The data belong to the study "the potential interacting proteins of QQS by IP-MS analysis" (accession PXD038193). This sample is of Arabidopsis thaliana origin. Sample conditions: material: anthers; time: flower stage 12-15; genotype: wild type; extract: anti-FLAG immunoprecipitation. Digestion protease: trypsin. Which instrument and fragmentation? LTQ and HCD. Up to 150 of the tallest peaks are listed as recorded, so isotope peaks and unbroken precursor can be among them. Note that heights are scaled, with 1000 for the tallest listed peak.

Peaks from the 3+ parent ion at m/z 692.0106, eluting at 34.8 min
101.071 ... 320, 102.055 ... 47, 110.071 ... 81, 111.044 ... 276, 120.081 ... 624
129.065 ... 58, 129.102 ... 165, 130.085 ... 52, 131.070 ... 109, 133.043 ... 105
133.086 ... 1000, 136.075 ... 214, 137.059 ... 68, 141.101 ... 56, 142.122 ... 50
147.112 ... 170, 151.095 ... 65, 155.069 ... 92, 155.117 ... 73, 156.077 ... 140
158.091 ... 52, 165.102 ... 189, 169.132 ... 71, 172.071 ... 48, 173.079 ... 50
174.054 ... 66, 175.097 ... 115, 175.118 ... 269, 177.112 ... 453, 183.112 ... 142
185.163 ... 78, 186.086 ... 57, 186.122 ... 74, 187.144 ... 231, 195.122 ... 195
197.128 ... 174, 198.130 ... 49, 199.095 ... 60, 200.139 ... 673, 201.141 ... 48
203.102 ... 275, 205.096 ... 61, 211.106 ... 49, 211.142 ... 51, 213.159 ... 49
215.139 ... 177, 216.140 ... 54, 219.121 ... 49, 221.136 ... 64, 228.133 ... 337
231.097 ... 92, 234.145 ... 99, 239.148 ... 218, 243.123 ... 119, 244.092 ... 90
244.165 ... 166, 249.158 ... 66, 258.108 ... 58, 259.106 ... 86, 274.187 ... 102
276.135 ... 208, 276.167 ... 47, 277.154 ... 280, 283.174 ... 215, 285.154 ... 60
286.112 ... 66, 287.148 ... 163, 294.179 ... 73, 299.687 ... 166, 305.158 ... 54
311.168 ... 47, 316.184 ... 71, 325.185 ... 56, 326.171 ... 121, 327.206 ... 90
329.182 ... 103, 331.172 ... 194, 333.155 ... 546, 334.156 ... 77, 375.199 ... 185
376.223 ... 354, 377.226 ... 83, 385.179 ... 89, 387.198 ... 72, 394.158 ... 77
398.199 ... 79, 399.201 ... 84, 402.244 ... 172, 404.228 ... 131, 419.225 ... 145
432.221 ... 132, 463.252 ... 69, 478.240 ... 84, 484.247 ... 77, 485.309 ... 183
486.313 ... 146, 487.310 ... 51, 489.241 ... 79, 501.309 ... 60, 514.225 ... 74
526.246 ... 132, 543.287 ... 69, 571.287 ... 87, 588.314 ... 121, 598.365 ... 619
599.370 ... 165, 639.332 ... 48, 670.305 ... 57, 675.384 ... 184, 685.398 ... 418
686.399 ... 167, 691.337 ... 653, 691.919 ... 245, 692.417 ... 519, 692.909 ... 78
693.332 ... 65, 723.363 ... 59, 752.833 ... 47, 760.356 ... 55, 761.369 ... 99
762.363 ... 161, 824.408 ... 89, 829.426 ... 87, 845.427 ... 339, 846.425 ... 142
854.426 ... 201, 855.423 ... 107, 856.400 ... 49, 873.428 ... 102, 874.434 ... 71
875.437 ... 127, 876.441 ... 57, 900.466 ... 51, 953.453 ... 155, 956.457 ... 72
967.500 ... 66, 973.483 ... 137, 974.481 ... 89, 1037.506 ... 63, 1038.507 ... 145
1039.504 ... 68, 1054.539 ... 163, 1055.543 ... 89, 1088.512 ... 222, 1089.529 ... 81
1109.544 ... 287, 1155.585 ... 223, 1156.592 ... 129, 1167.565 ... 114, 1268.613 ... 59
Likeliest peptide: FGQVGVGNNLDQC[Carbamidomethyl]SPVQVR
Conf.: 0.99
Elemental formula: C87H140N28O29S | Precursor error: +1.8 ppm | Matched intensity: 27% | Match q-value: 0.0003 | Species: Arabidopsis thaliana | Precursor neutral mass: 2073.010 Da
Labelled peaks:
101.071  Q immonium
120.081  F immonium
133.043  C(cam) immonium
158.091  y(1)-NH3
175.118  y(1)
205.096  b(2)
274.187  y(2)
285.154  internal GQV
286.112  internal GNN
299.687  y(5)²⁺
305.158  a(3)
325.185  internal PVQ
333.155  b(3)
334.156  b(3) iso1
385.179  internal VGNN
402.244  y(3)
404.228  a(4)
432.221  b(4)
478.240  y(8)-H2O²⁺
489.241  b(5)
501.309  y(4)
571.287  b(6)-NH3
588.314  b(6)
598.365  y(5)
599.370  y(5) iso1
685.398  y(6)
686.399  y(6) iso1
845.427  y(7)
846.425  y(7) iso1
856.400  b(9)-NH3
956.457  y(8)-NH3
973.483  y(8)
974.481  y(8) iso1
1037.506  p²⁺
1088.512  y(9)
Likely interfering peptide: FQGVETGSLGDFK, 2+, precursor 692.84. Ions: y(1) 147.112, b(2) 276.135, y(2) 294.179, y(7) 723.363, y(8) 824.408, y(9) 953.453, y(11) 1109.544